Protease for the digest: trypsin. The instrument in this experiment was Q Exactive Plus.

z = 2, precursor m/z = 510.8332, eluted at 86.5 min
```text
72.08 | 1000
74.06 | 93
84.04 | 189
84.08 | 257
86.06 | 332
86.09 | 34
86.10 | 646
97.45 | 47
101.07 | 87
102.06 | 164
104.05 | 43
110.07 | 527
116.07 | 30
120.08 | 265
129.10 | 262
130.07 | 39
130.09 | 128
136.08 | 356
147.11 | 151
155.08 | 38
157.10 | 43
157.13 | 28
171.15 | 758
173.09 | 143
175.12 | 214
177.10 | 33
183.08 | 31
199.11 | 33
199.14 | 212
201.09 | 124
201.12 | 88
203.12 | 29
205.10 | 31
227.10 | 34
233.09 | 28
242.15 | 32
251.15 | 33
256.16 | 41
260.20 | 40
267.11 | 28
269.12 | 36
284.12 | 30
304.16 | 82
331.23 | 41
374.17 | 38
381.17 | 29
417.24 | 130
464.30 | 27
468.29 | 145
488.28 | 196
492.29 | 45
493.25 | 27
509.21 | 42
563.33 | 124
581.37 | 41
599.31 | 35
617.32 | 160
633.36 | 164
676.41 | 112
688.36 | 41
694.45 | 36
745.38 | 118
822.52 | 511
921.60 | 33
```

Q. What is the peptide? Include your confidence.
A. {"VVGALLHALK": 0.99}

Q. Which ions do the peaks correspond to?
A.
y1	147.11
y2	260.20
y3	331.23
y4	468.29
y5	581.37
y6	694.45
y8	822.52
y9	921.60
b2	199.14
b3	256.16
y1-H2O	129.10
y1-NH3	130.09
a2	171.15
int(VG)	157.10
int(GAL)	242.15
int(LH)	251.15
V immonium	72.08
K-NH3 immonium	84.08
L/I immonium	86.10
H immonium	110.07

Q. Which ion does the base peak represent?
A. The signal at m/z 72.08 is annotated V immonium: the immonium ion of valine.

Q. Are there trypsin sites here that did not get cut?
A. Zero.

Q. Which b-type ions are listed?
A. b2 and b3.

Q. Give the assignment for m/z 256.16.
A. m/z 256.16 is identified as b3, representing the first 3 residues (VVG), charge 1+.